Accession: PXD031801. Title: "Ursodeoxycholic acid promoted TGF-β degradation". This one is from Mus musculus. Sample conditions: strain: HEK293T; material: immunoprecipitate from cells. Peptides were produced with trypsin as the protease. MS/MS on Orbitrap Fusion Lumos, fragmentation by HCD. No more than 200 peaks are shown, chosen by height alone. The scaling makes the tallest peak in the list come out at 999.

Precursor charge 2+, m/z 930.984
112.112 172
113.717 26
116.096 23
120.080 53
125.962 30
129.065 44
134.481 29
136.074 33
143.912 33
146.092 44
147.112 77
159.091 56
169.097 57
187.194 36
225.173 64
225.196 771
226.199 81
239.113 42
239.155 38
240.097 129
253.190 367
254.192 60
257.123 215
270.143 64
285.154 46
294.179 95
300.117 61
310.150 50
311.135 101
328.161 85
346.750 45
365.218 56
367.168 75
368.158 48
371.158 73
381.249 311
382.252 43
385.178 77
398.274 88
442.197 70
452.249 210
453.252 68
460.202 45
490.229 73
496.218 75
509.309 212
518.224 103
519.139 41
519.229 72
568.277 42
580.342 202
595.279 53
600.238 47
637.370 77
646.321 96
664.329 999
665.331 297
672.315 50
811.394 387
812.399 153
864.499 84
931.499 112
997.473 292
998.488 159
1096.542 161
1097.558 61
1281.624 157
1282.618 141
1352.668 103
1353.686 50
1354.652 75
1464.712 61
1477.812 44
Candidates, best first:
* [Delta:H(2)C(2)]-IIQQAGQVWFPDSAFK (90%)
Bond coverage: 13 of 15
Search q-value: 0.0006
Organism: Mus musculus
Order taken from the database: I1-I2, P11-D12
Interpreted peaks: a1 at 112.112; immonium F at 120.080; internal AG at 129.065; y1 at 147.112; immonium W at 159.091; a2 at 225.196; a2 isotope at 226.199; b2 at 253.190; b2 isotope at 254.192; internal QQ at 257.123; internal GQV at 285.154; y2 at 294.179; internal PDS at 300.117; internal QQA at 328.161; y3 at 365.218; internal PDSA at 371.158; b3 at 381.249; b3 isotope at 382.252; y4 at 452.249; y4 isotope at 453.252; y8-H2O++ at 490.229; b4 at 509.309; internal PDSAF at 518.224; internal PDSAF isotope at 519.229; b5 at 580.342; b6 at 637.370; y6-H2O at 646.321; y6 at 664.329; y6 isotope at 665.331; y7 at 811.394; y7 isotope at 812.399; b8 at 864.499; y8 at 997.473; y9 at 1096.542; y11 at 1281.624; y11 isotope at 1282.618; y12 at 1352.668